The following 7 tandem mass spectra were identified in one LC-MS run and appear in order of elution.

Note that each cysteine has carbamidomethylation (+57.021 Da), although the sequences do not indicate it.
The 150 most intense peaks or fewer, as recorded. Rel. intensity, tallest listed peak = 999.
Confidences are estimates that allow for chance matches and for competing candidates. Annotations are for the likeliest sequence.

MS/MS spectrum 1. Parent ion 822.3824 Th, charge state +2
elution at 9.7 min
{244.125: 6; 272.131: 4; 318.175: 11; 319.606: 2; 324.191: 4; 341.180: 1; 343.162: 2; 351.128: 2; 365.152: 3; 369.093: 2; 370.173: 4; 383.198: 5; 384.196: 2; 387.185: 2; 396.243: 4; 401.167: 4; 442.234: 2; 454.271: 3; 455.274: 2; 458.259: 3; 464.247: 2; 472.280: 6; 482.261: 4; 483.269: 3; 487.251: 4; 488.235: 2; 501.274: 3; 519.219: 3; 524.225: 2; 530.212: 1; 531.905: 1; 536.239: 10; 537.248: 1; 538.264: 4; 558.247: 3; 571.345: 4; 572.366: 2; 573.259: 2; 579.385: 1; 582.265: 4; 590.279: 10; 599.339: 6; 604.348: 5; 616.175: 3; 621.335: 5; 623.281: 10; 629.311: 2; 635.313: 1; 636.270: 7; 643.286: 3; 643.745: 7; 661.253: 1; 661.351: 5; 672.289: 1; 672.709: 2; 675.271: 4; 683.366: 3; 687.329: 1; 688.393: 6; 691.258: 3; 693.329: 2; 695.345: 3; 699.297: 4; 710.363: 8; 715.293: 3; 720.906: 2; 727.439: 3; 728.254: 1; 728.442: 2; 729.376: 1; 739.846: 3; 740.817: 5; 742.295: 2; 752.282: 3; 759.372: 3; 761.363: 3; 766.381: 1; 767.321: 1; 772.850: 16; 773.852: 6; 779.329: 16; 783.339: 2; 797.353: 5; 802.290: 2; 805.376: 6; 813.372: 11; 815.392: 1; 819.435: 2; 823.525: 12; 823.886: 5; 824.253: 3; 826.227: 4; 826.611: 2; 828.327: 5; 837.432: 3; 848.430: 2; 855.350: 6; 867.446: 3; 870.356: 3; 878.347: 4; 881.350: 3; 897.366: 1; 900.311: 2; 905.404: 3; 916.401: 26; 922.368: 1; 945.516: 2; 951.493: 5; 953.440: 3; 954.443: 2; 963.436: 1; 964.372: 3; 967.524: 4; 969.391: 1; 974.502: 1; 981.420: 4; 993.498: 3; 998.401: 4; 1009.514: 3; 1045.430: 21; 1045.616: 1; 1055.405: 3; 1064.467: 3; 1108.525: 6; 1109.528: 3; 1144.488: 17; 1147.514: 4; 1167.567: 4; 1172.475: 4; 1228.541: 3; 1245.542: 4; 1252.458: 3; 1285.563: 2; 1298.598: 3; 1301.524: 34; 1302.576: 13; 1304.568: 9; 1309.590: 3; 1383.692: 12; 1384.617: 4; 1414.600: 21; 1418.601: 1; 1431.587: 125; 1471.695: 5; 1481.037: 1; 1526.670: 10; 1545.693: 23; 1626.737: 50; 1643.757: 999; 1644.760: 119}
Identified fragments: 318.175 -> y3+ +GNK | 536.239 -> y5+ +SM | 779.329 -> y7+ +QD | 916.401 -> y8+ +H | 1045.430 -> y9+ +E | 1144.488 -> y10+ +V | 1245.542 -> y11+ +T | 623.281 -> y11++ | 1302.576 -> y12+ +G | 1431.587 -> y13+ +E | 772.850 -> y14++ +L | 599.339 -> b6+ | 993.498 -> b9+ +EHQ | 1108.525 -> b10+ +D | 244.125 -> y2-NH3+ | 519.219 -> y5-NH3+ | 1228.541 -> y11-NH3+ | 1285.563 -> y12-NH3+ | 643.286 -> y12-NH3++ | 1414.600 -> y13-NH3+ | 1526.670 -> y14-H2O+ | 324.191 -> b3-H2O+ | 482.261 -> b5-H2O+ | 710.363 -> b7-H2O+ | 1309.590 -> b12-NH3+ | 740.817 -> b14-NH3++ | 571.345 -> a6+ | 813.372 -> precursor-H2O++ | 1643.757 -> precursor+ | 483.269 -> b5-H2O+ 13C | 1109.528 -> b10+ 13C | 1644.760 -> precursor+ 13C
Peptide candidates: {"VLEGTVEHQDSMGNK": "90%"}
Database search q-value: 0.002
Observed mass: 1642.750 Da

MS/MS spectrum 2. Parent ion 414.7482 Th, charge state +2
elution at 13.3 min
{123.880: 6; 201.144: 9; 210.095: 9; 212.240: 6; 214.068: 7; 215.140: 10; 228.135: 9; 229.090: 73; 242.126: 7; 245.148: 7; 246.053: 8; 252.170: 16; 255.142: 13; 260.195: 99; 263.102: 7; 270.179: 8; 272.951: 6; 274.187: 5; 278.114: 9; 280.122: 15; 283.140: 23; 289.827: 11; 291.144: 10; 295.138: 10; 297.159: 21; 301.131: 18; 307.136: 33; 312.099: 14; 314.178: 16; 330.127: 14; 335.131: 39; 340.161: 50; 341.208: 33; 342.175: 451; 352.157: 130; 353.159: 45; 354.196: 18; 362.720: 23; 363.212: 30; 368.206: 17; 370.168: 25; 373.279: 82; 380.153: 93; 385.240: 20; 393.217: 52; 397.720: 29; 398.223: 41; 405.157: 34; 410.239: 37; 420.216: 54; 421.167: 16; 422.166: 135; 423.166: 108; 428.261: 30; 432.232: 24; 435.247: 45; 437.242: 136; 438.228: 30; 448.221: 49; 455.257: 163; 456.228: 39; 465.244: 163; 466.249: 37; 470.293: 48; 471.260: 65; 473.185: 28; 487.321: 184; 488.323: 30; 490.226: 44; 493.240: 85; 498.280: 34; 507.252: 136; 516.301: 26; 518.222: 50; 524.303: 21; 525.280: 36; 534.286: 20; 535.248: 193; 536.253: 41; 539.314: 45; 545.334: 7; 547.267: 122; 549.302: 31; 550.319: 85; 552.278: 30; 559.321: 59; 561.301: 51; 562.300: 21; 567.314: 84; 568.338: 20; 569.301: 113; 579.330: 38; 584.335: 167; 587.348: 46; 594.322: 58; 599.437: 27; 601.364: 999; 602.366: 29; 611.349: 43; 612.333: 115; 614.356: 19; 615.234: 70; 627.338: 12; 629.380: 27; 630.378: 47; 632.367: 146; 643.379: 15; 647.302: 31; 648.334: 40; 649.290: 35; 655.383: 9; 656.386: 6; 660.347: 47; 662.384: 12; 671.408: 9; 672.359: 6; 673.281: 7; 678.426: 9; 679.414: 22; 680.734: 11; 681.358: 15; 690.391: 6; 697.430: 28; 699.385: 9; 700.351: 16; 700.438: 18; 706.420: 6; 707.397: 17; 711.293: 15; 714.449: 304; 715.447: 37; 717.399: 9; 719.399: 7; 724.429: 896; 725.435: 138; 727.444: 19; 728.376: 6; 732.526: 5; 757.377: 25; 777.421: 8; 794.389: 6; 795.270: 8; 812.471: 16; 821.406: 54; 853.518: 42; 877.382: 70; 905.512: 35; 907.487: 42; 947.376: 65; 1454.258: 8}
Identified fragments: 260.195 -> y2+ +IK | 373.279 -> y3+ +L | 487.321 -> y4+ +N | 601.364 -> y5+ +N | 714.449 -> y6+ +L | 228.135 -> b2+ +NL | 342.175 -> b3+ +N | 569.301 -> b5+ +NL | 470.293 -> y4-NH3+ | 584.335 -> y5-NH3+ | 552.278 -> b5-NH3+ | 314.178 -> a3+ | 455.257 -> LNNL internal | 488.323 -> y4+ 13C | 602.366 -> y5+ 13C | 715.447 -> y6+ 13C
Peptide candidates: {"NLNNLIK": "95%"}
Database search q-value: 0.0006
Observed mass: 827.482 Da

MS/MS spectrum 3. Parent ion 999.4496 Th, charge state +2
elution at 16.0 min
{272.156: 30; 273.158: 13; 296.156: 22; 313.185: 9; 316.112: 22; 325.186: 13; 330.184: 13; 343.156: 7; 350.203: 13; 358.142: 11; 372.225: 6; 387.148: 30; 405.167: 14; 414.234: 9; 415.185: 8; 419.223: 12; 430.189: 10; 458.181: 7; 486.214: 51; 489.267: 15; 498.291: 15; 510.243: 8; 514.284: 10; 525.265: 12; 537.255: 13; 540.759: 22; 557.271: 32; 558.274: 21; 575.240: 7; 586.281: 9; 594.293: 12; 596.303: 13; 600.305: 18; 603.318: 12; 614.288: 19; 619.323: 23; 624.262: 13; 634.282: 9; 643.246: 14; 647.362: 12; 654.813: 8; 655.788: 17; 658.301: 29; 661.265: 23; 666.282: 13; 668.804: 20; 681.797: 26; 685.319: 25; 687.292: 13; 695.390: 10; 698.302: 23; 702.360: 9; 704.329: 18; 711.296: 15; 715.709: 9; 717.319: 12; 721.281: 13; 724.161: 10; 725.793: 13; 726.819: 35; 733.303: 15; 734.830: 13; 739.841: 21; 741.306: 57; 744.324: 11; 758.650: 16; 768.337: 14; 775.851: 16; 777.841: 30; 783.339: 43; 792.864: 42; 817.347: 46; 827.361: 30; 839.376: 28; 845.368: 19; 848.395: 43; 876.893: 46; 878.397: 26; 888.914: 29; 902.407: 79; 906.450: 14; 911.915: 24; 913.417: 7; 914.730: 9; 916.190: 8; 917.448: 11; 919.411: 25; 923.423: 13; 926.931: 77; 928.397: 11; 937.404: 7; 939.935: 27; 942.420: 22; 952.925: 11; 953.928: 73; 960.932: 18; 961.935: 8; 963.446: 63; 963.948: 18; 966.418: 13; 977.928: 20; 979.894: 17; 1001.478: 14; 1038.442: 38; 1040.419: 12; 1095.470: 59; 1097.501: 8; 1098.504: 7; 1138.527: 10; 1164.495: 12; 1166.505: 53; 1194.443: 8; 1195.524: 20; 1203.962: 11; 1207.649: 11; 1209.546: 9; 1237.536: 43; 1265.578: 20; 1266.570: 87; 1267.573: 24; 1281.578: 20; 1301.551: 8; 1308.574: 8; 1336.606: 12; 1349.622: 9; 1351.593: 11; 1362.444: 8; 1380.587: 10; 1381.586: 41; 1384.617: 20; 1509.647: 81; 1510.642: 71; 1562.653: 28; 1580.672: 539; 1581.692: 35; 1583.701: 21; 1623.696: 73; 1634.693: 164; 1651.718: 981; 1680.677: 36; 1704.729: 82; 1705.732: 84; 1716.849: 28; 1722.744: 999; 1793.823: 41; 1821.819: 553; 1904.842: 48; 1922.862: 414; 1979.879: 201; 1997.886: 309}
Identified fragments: 489.267 -> y6+ | 1384.617 -> y14+ | 1583.701 -> y16+ +AQ | 415.185 -> b4+ | 486.214 -> b5+ +A | 614.288 -> b6+ +Q | 923.423 -> b9+ +THA | 1038.442 -> b10+ +D | 1166.505 -> b11+ +Q | 1265.578 -> b12+ +V | 1380.587 -> b13+ +D | 1509.647 -> b14+ +E | 1580.672 -> b15+ +A | 1651.718 -> b16+ +A | 1722.744 -> b17+ +A | 1821.819 -> b18+ +V | 1922.862 -> b19+ +T | 600.305 -> y7-H2O+ | 1266.570 -> y13-NH3+ | 1793.823 -> y18-H2O+ | 698.302 -> b7-NH3+ | 575.240 -> b11-NH3++ | 681.797 -> b13-H2O++ | 1562.653 -> b15-H2O+ | 1634.693 -> b16-NH3+ | 817.347 -> b16-H2O++ | 1704.729 -> b17-H2O+ | 902.407 -> b18-H2O++ | 1904.842 -> b19-H2O+ | 952.925 -> b19-H2O++ | 586.281 -> a6+ | 1997.886 -> precursor+ | 313.185 -> IAQ internal | 316.112 -> DEA internal | 387.148 -> DEAA internal | 414.234 -> IAQT internal | 1267.573 -> y13-NH3+ 13C | 1510.642 -> b14+ 13C | 1705.732 -> b17-H2O+ 13C
Peptide candidates: {"ADDIAQTHADQVDEAAAVTG": "99%"}
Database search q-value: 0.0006
From protein: Methyl-accepting chemotaxis protein McpR, putative (CC_2810, Q9A4M0)
Observed mass: 1996.885 Da

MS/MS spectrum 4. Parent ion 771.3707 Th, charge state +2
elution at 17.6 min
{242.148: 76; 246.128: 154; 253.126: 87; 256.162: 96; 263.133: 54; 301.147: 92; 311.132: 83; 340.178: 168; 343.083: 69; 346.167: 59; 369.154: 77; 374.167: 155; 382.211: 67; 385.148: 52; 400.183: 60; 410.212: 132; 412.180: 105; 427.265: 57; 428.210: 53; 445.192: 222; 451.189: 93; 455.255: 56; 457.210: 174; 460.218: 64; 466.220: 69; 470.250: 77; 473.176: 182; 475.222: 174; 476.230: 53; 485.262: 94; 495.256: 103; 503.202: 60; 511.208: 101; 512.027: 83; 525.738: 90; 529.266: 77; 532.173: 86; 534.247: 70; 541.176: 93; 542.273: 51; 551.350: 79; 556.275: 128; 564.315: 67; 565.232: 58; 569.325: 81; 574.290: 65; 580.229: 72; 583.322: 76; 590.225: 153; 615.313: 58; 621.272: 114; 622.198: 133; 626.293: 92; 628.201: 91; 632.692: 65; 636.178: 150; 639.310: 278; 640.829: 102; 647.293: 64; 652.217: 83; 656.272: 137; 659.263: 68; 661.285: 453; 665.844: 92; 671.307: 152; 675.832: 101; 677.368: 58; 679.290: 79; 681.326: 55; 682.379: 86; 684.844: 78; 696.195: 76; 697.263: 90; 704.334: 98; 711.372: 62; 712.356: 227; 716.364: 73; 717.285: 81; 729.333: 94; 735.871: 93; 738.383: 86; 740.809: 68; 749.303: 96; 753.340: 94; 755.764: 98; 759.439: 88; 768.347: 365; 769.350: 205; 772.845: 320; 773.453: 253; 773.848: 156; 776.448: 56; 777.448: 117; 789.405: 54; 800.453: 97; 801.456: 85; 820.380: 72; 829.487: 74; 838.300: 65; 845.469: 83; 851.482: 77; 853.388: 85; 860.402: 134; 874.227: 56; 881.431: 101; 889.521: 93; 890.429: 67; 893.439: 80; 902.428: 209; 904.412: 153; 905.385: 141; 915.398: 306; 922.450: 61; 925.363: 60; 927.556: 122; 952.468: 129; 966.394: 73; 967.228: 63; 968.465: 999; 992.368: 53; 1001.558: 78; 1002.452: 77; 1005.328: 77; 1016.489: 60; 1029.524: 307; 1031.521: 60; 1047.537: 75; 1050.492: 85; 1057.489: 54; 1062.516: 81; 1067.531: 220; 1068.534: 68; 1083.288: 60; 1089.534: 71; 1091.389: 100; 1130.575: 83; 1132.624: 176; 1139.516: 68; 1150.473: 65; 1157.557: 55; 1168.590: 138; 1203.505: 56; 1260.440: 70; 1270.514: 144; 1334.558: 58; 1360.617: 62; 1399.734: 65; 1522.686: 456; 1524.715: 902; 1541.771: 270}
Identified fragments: 639.310 -> y5+ | 768.347 -> y6+ +E | 881.431 -> y7+ +L | 968.465 -> y8+ +S | 1067.531 -> y9+ +V | 1168.590 -> y10+ +T | 374.167 -> b4+ | 475.222 -> b5+ +T | 574.290 -> b6+ +V | 1050.492 -> y9-NH3+ | 675.832 -> y12-NH3++ | 457.210 -> b5-H2O+ | 556.275 -> b6-H2O+ | 445.192 -> SLED internal | 476.230 -> b5+ 13C | 769.350 -> y6+ 13C | 1068.534 -> y9+ 13C
Peptide candidates: {"SSAQTVSLEDYVSR": "90%"}
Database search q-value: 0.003
Observed mass: 1540.727 Da

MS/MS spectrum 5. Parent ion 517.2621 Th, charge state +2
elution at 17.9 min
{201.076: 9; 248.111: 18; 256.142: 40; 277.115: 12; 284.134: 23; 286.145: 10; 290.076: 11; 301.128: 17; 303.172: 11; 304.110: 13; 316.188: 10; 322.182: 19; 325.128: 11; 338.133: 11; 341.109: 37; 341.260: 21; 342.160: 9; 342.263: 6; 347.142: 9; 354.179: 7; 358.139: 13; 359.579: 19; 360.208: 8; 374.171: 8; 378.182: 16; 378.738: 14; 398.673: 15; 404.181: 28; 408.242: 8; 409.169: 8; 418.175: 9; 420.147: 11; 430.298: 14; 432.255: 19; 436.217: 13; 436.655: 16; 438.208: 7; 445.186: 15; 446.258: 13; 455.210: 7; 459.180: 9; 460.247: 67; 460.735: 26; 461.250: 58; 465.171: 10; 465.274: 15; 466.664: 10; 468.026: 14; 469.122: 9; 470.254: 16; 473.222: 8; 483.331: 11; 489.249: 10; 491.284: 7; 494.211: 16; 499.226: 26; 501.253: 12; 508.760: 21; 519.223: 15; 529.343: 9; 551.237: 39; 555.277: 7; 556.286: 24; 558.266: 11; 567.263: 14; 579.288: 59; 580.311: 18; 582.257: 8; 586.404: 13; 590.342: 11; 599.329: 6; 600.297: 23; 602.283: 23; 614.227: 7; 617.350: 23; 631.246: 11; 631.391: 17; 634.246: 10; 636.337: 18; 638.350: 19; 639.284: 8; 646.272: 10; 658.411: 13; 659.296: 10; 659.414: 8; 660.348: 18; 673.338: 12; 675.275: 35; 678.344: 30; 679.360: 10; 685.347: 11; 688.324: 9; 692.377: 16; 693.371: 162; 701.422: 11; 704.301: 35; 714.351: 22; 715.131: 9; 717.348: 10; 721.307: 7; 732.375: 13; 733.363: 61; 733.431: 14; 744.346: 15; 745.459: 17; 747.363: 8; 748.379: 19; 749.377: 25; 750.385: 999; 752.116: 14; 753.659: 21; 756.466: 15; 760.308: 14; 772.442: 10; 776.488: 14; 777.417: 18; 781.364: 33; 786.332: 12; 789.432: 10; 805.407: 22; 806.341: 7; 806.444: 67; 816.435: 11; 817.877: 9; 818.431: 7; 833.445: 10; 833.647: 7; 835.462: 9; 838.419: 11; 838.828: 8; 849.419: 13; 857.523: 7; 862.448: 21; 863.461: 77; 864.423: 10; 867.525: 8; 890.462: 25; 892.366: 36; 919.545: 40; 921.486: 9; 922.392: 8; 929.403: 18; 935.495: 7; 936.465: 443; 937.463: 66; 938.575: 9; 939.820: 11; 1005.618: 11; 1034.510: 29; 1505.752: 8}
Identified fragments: 432.255 -> y4+ | 636.337 -> y6+ +GF | 693.371 -> y7+ +G | 750.385 -> y8+ +G | 936.465 -> y9+ +W | 284.134 -> b2+ +PW | 455.210 -> b5+ +GGG | 602.283 -> b6+ +F | 659.296 -> b7+ +G | 732.375 -> y8-H2O+ | 733.363 -> y8-NH3+ | 256.142 -> a2+ | 508.760 -> precursor-NH3++ | 301.128 -> WGG internal | 937.463 -> y9+ 13C
Peptide candidates: {"PWGGGFGLSR": "98%"}
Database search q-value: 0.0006
Observed mass: 1032.510 Da

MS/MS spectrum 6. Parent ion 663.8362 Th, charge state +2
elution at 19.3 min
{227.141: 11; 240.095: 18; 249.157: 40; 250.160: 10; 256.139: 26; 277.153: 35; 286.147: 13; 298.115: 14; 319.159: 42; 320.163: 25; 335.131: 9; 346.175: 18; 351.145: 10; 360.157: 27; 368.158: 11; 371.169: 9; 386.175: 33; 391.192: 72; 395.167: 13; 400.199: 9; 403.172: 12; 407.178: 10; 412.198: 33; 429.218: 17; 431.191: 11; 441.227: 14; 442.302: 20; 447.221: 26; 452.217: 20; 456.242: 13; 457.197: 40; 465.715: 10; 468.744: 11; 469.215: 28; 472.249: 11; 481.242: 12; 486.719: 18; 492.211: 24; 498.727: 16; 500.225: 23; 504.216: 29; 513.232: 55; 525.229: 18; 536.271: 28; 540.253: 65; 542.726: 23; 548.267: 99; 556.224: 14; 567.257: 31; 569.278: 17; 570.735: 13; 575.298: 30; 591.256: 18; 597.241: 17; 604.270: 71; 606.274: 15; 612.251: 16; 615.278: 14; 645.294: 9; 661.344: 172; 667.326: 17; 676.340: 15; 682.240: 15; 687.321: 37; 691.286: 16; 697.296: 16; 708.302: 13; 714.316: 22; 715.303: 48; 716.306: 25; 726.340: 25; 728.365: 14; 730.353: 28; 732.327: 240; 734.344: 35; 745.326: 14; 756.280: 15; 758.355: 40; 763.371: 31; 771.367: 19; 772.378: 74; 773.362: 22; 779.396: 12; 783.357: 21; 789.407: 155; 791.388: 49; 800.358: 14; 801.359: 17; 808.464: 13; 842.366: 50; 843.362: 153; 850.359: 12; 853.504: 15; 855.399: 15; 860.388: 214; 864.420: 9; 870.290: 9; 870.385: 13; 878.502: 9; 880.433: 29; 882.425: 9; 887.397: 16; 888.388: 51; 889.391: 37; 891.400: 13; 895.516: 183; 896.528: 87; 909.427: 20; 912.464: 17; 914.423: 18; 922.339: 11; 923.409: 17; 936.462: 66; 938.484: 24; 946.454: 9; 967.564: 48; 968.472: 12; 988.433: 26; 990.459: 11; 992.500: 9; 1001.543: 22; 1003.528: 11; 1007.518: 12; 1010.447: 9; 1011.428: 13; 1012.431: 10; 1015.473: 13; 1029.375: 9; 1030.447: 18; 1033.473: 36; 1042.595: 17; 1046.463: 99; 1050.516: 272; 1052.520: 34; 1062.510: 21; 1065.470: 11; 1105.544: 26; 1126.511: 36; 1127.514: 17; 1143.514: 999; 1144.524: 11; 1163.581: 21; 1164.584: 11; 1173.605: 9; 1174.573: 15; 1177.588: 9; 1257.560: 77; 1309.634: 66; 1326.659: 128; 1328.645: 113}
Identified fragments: 319.159 -> y3+ +N(deam)GK | 447.221 -> y4+ +Q | 548.267 -> y5+ +T | 661.344 -> y6+ +L | 789.407 -> y7+ +Q | 936.462 -> y8+ +F | 468.744 -> y8++ | 1050.516 -> y9+ +N | 1163.581 -> y10+ +L | 277.153 -> b2+ +YL | 391.192 -> b3+ +N | 779.396 -> b6+ +FQL | 772.378 -> y7-NH3+ | 1033.473 -> y9-NH3+ | 1105.544 -> b9-H2O+ | 249.157 -> a2+ | 1326.659 -> precursor+ | 250.160 -> a2+ 13C | 1164.584 -> y10+ 13C
Peptide candidates: {"YLNFQLTQN(deam)GK": "95%"}
Observed mass: 1325.658 Da

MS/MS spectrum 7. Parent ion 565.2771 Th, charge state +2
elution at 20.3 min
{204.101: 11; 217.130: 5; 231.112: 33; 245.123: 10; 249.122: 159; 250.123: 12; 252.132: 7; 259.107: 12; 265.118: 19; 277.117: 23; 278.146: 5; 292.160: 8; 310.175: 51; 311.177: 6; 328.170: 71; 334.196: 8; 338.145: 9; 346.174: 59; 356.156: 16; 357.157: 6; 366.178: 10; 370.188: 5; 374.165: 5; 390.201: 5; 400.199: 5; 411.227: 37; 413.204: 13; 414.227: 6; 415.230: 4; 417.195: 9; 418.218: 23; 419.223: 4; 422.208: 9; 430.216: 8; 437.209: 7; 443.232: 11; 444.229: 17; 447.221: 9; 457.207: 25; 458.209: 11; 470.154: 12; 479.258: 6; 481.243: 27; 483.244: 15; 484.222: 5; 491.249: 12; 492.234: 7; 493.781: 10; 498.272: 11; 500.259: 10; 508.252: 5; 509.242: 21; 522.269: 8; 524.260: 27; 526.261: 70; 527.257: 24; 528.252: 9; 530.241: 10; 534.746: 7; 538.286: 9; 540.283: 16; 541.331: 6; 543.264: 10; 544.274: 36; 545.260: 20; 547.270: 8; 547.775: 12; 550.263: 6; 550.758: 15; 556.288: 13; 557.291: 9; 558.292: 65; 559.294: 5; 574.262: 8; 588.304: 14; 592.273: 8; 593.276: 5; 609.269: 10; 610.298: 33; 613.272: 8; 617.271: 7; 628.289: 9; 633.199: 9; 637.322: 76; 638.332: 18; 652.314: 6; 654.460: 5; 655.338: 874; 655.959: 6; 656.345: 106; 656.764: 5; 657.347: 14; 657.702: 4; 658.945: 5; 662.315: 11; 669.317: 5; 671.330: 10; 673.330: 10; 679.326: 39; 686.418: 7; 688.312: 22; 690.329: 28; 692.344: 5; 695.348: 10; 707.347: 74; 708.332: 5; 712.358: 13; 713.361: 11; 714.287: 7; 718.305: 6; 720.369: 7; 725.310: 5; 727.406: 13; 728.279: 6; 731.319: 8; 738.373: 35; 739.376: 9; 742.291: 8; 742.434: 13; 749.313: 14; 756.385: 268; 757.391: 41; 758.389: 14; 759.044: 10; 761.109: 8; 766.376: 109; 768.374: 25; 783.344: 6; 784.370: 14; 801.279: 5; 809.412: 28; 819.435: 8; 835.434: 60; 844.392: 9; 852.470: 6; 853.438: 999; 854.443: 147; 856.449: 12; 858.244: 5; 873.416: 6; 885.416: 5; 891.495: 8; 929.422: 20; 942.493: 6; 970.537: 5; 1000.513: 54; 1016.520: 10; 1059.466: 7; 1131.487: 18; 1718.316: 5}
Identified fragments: 310.175 -> y2+ +YK | 411.227 -> y3+ +T | 558.292 -> y4+ +F | 655.338 -> y5+ +P | 328.170 -> y5++ | 756.385 -> y6+ +T | 853.438 -> y7+ +P | 1000.513 -> y8+ +F | 277.117 -> b2+ +EF | 374.165 -> b3+ +P | 540.283 -> y4-H2O+ | 637.322 -> y5-H2O+ | 738.373 -> y6-H2O+ | 370.188 -> y6-NH3++ | 835.434 -> y7-H2O+ | 418.218 -> y7-H2O++ | 259.107 -> b2-H2O+ | 356.156 -> b3-H2O+ | 457.207 -> b4-H2O+ | 249.122 -> a2+ | 346.174 -> a3+ | 265.118 -> TY internal | 447.221 -> TPFT internal | 544.274 -> PTPFT internal | 250.123 -> a2+ 13C | 311.177 -> y2+ 13C | 357.157 -> b3-H2O+ 13C | 458.209 -> b4-H2O+ 13C | 559.294 -> y4+ 13C | 656.345 -> y5+ 13C | 657.347 -> y5+ 13C2 | 739.376 -> y6-H2O+ 13C | 757.391 -> y6+ 13C | 758.389 -> y6+ 13C2 | 854.443 -> y7+ 13C
Peptide candidates: {"EFPTPFTYK": "99%"}
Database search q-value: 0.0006
Observed mass: 1128.540 Da

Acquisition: The peptides come from proteins digested with trypsin. Run on timsTOF Pro.